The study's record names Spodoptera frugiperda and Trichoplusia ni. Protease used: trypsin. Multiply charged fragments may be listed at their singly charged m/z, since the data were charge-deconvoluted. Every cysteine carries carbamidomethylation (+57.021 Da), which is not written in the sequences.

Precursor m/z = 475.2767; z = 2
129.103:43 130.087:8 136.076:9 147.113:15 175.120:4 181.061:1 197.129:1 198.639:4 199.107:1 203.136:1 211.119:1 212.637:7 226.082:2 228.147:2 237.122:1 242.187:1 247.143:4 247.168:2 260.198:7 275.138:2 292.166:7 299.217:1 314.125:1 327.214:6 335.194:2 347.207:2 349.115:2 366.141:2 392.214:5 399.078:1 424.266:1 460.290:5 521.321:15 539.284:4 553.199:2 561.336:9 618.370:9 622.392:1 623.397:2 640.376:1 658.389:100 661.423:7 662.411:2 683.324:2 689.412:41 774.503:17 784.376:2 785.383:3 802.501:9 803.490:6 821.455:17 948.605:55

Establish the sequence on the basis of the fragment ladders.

The precursor ion (m/z 475.2767, charge 2+) has a neutral mass of 948.539 Da.

y ions in order from the C-terminus, measured from water plus a proton (19.018):
y1 175.120: +156.102 = R
y3 347.207: +172.087 = possibly A + T (order not shown)
y4 460.290: +113.083 = L/I
y5 561.336: +101.046 = T
y6 658.389: +97.053 = P
y7 821.455: +163.066 = Y
MH+ minus the last y ion: 128.09 = K

Together the steps give KYPTL{172.087}R, with each open stretch written as its mass. Leu and Ile weigh the same, so both are written L.

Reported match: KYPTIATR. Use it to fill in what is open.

172.087 = AT (calculated 172.085)
Its calculated mass is 948.539 Da, and the precursor gives 948.539.

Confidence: 0.99
Peak annotations:
- 175.12: y1
- 347.21: y3
- 460.29: y4
- 561.34: y5
- 658.39: y6
- 821.46: y7
- 292.17: b2
- 640.38: y6-H2O
- 275.14: b2-NH3
- 237.12: b4-NH3++
- 136.08: Y immonium